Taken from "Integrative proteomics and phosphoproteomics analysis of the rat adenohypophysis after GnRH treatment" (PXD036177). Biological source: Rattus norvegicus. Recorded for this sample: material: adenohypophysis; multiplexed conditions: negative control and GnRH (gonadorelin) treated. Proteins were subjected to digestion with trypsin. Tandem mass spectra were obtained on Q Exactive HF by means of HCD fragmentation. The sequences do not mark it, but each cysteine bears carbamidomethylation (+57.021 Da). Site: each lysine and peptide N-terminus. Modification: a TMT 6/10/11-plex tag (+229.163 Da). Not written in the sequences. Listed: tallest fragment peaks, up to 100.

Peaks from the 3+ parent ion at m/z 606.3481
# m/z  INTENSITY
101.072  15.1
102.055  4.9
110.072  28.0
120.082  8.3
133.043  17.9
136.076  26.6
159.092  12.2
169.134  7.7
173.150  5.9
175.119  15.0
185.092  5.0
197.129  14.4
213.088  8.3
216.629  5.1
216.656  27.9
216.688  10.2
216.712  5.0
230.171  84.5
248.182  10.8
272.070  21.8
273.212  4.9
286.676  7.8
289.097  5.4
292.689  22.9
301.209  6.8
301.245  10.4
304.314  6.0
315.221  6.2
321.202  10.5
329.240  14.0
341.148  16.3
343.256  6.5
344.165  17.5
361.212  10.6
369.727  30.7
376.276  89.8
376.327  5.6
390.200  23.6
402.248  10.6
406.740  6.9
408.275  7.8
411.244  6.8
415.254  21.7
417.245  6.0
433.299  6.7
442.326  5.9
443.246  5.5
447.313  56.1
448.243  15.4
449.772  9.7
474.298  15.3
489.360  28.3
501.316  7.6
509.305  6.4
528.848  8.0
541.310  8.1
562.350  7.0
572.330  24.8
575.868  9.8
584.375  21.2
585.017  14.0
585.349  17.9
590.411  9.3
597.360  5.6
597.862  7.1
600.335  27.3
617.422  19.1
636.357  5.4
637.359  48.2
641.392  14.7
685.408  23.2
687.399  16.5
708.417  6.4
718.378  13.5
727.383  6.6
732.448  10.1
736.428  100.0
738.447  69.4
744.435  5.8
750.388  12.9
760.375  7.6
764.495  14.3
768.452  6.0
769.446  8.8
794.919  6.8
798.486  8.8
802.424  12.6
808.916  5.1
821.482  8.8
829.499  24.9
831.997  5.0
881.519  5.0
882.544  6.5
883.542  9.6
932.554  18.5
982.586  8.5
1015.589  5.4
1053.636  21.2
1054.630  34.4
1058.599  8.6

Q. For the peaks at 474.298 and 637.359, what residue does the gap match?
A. Measured gap 163.061 versus residue mass 163.063: a match to tyrosine (Y).

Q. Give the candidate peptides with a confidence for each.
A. MLYVPVM(ox)PGHAK (0.99)

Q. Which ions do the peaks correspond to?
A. 110.072 (Imm-H); 136.076 (Imm-Y); 230.171 (cleaved tag); 292.689 (y3(2+)); 321.202 (y4(2+)); 344.165 (int PVM(ox)); 361.212 (b1); 369.727 (y5(2+)); 376.276 (y1); 411.244 (y6-CH4SO(2+)); 443.246 (y6(2+)); 447.313 (y2); 474.298 (b2); 509.305 (y8-CH4SO(2+)); 541.310 (y8(2+)); 584.375 (y3); 585.017 (prec-CH4SO(3+)); 585.349 (prec-CH4SO(3+) iso1); 600.335 (prec-H2O(3+)); 637.359 (b3); 641.392 (y4); 736.428 (b4); 738.447 (y5); 821.482 (y6-CH4SO); 932.554 (b6); 1015.589 (b7-CH4SO)
Apparently also in the isolation window: CPLCQQDWVVQR (3+, m/z 606.64): 175.119 (y1); 402.248 (y3); 501.316 (y4); 687.399 (y5); 802.424 (y6)